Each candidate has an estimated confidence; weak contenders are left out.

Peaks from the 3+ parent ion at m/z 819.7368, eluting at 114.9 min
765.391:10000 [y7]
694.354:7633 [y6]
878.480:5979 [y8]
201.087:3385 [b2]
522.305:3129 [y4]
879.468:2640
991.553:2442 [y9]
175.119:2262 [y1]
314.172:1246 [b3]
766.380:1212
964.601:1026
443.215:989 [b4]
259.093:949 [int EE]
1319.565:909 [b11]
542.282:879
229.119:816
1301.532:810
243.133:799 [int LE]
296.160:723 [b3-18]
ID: EALEELEKDM(+15.99)DFLLAGDVFTR
Probability correct: 0.99
Molecular formula: C108H169N25O38S; Theoretical neutral mass: 2456.1781 Da; Matched intensity: 85%; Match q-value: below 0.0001; Protein: Glutamine synthetase (Pden_4462, A1BAI2); Location: 416-436; Species: Paracoccus denitrificans; Observed mass: 2456.189 Da

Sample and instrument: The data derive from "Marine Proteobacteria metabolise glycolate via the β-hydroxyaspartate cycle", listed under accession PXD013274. This one is from Paracoccus denitrificans PD1222. Conditions of this sample: strain: PD1222; material: cells; time: mid-exponential phase; extract: SDS lysate, tryptic peptides (SP3). Peptides were produced with trypsin as the protease. Instrument: Q Exactive.